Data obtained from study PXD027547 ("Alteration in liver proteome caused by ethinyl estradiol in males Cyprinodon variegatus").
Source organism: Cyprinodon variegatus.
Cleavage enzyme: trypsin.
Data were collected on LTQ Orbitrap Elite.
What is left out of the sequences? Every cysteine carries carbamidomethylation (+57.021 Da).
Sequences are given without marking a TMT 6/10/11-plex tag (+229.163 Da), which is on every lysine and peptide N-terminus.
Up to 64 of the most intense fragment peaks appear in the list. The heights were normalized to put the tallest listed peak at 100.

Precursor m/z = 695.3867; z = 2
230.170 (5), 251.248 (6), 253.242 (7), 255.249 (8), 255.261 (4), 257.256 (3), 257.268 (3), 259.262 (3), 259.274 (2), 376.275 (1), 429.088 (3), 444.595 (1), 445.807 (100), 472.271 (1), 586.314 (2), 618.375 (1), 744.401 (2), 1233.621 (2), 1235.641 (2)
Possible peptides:
1. GGQNWQNK	70%
Peak annotations:
  376.28 y1
  618.38 y3
  472.27 b3
  586.31 b4
  230.17 tag ion